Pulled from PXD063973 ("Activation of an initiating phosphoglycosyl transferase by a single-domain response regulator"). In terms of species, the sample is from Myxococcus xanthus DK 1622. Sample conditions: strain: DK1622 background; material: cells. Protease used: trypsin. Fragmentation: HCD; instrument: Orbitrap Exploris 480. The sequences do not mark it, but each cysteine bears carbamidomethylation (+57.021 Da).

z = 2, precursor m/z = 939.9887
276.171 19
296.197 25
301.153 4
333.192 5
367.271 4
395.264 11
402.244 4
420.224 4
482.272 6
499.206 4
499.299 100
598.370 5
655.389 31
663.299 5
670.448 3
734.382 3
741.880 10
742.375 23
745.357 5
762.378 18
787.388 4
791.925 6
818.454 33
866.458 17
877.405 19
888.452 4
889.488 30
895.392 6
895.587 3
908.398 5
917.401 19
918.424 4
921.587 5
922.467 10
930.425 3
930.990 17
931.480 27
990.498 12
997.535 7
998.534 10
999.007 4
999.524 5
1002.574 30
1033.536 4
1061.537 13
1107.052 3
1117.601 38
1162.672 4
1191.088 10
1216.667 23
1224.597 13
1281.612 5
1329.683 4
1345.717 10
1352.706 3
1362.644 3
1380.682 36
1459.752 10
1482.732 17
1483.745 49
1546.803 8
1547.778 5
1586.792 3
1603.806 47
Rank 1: FKGSNEVDLAYGVPGLGR (99%)
Formula: C84H131N23O26; Mass error: -0.4 ppm; Share of listed intensity explained: 68%; Bond coverage: 14 of 17; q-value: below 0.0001; From protein: Twitching mobility protein (pilT, Q1DAU3); Taxon: Myxococcus xanthus; Measured neutral mass: 1877.963 Da; Residues whose order the peaks leave open: G15-R18
Fragment ions: 276.171 b2, 333.192 b3, 402.244 y4, 420.224 b4, 482.272 y5-NH3, 499.299 y5, 598.370 y6, 655.389 y7, 734.382 a7, 745.357 b7-NH3, 762.378 b7, 818.454 y8, 866.458 y17++, 877.405 b8, 889.488 y9, 930.990 parent-H2O++, 931.480 parent-NH3++, 990.498 b9, 1002.574 y10, 1033.536 a10, 1061.537 b10, 1117.601 y11, 1216.667 y12, 1224.597 b11, 1281.612 b12, 1345.717 y13, 1380.682 b13, 1459.752 y14, 1546.803 y15, 1586.792 y16-NH3, 1603.806 y16